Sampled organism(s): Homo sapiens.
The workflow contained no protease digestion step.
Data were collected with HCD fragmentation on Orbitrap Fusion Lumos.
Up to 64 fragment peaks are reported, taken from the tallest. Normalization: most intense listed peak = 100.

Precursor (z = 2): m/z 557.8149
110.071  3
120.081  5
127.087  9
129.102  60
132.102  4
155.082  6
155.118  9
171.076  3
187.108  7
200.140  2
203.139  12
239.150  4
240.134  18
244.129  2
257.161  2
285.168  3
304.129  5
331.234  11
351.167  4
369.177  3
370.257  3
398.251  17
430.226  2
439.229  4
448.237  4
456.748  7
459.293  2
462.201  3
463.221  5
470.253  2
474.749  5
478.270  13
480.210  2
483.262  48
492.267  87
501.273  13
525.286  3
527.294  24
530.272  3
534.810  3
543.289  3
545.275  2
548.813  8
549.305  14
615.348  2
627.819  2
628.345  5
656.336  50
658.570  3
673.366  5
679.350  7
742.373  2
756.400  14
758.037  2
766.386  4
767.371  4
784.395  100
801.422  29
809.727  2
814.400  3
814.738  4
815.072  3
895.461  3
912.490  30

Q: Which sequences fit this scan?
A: RQIEEQKAL (almost certain, 99%)

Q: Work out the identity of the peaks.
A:
  784.395 b6
  492.267 b8²⁺
  656.336 b5
  483.262 b8-H2O²⁺
  912.490 b7
  527.294 b4
  398.251 b3
  756.400 a6
  549.305 precursor-NH3²⁺
  203.139 y2
  331.234 y3
  548.813 precursor-H2O²⁺
  456.748 b7²⁺
  628.345 a5
  767.371 b6-NH3
  448.237 b7-NH3²⁺
  766.386 b6-H2O
  132.102 y1
  370.257 a3
  285.168 b2
  895.461 b7-NH3
  200.140 KA internal
  257.161 QK internal
  459.293 y4

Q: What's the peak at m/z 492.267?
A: The ion b8²⁺ gives the peak at m/z 492.267; it corresponds to the first 8 residues (RQIEEQKA), charge 2+.

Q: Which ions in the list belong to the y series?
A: y1, y2, y3 and y4.

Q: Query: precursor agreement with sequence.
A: Compared with the calculated m/z (557.8144), the error amounts to +0.9 ppm.